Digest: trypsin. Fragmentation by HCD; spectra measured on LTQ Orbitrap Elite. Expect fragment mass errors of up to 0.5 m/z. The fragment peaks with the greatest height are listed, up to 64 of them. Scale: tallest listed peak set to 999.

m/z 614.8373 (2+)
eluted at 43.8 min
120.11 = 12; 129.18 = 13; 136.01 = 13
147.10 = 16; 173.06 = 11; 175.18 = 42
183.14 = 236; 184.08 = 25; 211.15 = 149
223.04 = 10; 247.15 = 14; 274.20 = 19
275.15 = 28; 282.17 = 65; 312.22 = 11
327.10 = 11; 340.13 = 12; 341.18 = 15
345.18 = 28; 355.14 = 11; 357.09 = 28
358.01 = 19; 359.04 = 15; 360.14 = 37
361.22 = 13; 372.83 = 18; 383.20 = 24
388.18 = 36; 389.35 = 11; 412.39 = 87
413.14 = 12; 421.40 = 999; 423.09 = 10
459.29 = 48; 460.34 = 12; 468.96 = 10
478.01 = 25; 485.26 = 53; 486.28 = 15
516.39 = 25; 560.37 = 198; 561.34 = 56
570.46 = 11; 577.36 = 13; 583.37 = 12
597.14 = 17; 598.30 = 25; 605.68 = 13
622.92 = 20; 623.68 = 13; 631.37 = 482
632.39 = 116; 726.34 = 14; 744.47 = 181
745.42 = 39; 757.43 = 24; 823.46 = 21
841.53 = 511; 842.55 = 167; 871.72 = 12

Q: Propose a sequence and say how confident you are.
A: (pyro)-QYIPLATNAVR (99%)

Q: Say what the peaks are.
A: 421.40 = y8++, 841.53 = y8+, 631.37 = y6+, 560.37 = y5+, 744.47 = y7+, 842.55 = y8+ 13C, 632.39 = y6+ 13C, 412.39 = y8-H2O++, 561.34 = y5+ 13C, 485.26 = b4+, 459.29 = y4+, 175.18 = y1+, 745.42 = y7+ 13C, 360.14 = a3+, 388.18 = b3+, 275.15 = b2+, 345.18 = y3+, 478.01 = y9++, 598.30 = b5+, 823.46 = y8-H2O+, 486.28 = b4+ 13C, 460.34 = y4+ 13C, 389.35 = b3+ 13C

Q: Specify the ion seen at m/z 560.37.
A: Peak at m/z 560.37, assigned y5+: the last 5 residues (TNAVR), charge 1+.

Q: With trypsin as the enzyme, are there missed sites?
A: Missed cleavages: none.

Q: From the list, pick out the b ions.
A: b2, b3, b4 and b5.

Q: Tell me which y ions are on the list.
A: y1, y3, y4, y5, y6, y7, y8 and y9.